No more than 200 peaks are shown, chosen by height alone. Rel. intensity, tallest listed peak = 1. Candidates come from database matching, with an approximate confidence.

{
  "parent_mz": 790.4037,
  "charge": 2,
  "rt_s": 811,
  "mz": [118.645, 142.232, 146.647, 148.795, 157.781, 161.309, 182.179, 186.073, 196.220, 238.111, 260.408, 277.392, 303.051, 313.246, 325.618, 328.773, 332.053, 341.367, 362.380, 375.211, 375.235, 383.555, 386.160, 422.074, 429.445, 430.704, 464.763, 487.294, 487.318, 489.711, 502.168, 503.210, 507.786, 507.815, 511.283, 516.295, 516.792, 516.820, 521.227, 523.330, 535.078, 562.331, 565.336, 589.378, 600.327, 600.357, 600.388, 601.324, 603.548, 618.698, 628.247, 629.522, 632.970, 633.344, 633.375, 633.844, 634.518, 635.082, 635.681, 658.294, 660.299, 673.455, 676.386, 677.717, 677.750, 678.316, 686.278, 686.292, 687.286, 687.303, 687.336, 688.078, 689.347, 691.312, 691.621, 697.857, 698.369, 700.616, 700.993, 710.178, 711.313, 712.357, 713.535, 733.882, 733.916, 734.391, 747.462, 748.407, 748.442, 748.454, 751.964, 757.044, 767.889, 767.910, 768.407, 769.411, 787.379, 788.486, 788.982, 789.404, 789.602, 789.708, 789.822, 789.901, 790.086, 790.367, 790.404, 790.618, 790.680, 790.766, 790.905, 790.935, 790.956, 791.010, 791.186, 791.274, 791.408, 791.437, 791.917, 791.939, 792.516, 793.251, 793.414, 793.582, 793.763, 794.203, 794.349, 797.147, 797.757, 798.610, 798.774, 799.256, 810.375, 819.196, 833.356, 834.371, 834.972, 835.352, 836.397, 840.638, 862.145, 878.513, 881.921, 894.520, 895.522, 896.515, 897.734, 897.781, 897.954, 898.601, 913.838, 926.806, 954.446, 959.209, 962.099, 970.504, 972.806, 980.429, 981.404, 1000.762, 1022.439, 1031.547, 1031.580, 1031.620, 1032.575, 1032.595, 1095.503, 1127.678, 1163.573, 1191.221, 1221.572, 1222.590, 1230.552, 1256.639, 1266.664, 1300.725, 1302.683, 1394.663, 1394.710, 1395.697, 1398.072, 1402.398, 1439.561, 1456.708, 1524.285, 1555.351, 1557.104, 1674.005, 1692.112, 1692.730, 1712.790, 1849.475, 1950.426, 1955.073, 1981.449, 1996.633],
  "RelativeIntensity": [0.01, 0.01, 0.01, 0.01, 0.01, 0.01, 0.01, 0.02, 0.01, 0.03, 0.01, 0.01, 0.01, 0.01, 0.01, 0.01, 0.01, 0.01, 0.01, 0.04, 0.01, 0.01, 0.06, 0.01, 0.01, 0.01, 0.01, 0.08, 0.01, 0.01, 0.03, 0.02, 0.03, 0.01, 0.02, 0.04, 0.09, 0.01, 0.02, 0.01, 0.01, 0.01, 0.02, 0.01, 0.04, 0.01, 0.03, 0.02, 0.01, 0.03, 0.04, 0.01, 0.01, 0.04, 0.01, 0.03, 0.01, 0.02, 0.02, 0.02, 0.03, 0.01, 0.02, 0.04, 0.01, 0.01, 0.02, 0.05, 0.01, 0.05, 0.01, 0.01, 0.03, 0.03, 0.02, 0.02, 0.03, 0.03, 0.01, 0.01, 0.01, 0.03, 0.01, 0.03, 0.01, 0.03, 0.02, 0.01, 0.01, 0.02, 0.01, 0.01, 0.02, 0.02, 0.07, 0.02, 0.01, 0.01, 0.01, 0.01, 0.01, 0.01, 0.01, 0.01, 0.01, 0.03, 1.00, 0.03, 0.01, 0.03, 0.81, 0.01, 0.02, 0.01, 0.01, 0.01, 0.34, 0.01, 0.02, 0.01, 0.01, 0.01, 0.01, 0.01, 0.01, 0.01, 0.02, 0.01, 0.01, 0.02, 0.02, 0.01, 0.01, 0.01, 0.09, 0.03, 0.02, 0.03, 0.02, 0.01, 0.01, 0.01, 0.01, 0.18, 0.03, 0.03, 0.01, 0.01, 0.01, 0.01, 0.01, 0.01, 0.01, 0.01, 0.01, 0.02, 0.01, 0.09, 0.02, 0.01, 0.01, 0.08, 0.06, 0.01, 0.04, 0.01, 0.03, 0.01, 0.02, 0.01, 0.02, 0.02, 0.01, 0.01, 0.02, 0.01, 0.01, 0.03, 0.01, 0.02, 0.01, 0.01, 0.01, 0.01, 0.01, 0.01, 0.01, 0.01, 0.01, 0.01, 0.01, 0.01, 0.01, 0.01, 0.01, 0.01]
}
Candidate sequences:
1) (cam)-GAEAYHFFILAQR (70%)
2) another sequence or form (30%)
Explained peaks: 790.40 = precursor^2, 894.52 = y7, 833.36 = b7, 980.43 = b8, 487.29 = y4, 386.16 = b4, 1031.58 = y8, 686.29 = b6, 1032.58 = y8 M+1, 516.30 = y8^2, 633.34 = y10^2, 507.79 = y8-NH3^2, 600.39 = y5, 689.35 = y11-NH3^2, 895.52 = y7 M+1, 633.84 = y10^2 M+1, 697.86 = y11^2, 747.46 = y6, 658.29 = a6, 1394.71 = y11

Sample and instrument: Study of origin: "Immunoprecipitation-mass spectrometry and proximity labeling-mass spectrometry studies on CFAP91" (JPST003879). The sample was sourced from Mus musculus. Experimental condition: method: nanoLC-MS/MS, timsTOF Pro. The protease here was trypsin.